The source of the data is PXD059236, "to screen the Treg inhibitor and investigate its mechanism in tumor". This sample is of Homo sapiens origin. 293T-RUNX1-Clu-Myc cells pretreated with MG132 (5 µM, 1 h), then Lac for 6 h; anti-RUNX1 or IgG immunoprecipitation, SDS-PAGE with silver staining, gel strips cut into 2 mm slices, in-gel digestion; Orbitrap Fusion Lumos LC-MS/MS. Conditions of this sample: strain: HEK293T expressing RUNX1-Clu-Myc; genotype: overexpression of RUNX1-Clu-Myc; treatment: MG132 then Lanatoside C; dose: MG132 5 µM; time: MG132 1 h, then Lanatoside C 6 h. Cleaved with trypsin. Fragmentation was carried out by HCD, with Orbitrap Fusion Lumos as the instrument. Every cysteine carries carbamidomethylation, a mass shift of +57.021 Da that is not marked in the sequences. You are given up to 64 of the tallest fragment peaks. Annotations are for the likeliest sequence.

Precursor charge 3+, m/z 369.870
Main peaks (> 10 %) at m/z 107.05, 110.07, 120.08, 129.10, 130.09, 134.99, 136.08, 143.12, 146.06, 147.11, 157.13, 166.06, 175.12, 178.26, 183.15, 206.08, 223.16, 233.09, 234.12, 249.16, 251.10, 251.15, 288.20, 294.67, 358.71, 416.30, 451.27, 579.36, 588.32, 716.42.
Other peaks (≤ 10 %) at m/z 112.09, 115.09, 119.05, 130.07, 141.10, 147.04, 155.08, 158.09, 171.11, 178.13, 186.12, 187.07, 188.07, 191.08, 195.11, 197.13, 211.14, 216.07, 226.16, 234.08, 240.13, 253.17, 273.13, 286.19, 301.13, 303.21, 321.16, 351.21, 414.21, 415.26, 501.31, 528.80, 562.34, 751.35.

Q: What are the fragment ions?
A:
147.11  y1
303.21  y2
416.30  y3
579.36  y4
716.42  y5
358.71  y5 2+
415.26  y6 2+
129.10  y1-H2O
130.09  y1-NH3
286.19  y2-NH3
562.34  y4-NH3
251.10  a2
223.16  int. LH-CO
251.15  int. LH
273.13  int. HY-CO
301.13  int. HY
414.21  int. YLH
110.07  Imm-H
112.09  Imm-R-NH3
136.08  Imm-Y

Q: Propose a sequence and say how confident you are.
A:
#1 DYLHYIRK	confident, 99%

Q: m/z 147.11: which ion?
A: The ion at m/z 147.11 is y1, corresponding to the last residue (K), charge 1+.

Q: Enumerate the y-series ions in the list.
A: y1, y2, y3, y4, y5 and y6.